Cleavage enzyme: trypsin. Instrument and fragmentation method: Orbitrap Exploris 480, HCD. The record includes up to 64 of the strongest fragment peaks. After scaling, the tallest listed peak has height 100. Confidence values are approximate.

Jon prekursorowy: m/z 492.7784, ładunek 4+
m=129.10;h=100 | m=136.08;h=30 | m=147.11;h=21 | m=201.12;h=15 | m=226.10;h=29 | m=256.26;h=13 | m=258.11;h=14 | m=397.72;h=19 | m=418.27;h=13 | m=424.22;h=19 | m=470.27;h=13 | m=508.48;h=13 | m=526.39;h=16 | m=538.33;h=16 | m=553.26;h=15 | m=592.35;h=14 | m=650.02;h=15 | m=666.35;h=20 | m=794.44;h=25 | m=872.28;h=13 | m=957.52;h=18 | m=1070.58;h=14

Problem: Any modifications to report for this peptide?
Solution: No, there is none to report.

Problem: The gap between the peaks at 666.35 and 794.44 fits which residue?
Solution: The spacing of 128.09 matches lysine (K), whose residue mass is 128.09.

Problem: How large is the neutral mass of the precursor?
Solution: The value is 1967.084 Da, the product of (m/z − 1.00728) and 4.

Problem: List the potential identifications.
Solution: VNKQISDILYKLEYNK
Estimated probability: 0.99
Not ruled out: n/a

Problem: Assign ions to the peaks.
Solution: y1-H2O at 129.10 | imm(Y) at 136.08 | y1 at 147.11 | int IS at 201.12 | y6 2+ at 397.72 | y3 at 424.22 | b4 at 470.27 | y4 at 553.26 | y9 2+ at 592.35 | y5 at 666.35 | y6 at 794.44 | y8 at 1070.58

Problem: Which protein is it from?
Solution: Nebulin (NEB, A0A803TGR0, Anolis carolinensis), residues 5801 to 5816; it is shared, with other genes numbering 1.

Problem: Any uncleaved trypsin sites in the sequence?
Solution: Yes: after K3 and K11 (2 in all).

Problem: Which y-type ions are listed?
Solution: y1, y3, y4, y5, y6, y8 and y9.